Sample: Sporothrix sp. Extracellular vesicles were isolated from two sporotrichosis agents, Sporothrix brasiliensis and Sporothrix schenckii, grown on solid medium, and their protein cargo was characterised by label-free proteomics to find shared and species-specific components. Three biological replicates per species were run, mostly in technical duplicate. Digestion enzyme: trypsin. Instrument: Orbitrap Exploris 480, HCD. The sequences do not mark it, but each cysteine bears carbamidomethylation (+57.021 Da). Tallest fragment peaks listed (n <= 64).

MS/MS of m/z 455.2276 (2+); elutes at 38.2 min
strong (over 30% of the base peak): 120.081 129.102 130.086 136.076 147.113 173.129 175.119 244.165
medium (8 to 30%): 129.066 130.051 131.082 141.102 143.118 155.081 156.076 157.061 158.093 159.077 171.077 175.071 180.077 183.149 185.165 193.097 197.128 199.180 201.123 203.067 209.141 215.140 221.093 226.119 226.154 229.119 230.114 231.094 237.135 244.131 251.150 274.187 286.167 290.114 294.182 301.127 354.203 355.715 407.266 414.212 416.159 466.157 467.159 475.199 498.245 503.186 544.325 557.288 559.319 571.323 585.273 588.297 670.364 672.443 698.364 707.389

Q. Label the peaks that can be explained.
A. {"y1+ +K": 147.113, "y2+ +F": 294.182, "y3+ +L": 407.266, "y4+ +H": 544.325, "y5+ +Y": 707.389, "b2+ +SD": 203.067, "b4+ +YH": 503.186, "y1-H2O+": 129.102, "y1-NH3+": 130.086, "a2+": 175.071, "internal YHL": 414.212, "internal DYH": 416.159, "F immonium": 120.081, "Y immonium": 136.076}

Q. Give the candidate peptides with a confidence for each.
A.
* SDYHLFK	99%

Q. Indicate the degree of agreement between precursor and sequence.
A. The calculated m/z is 455.2269, so the error is +1.6 ppm.

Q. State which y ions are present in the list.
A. y1, y2, y3, y4 and y5.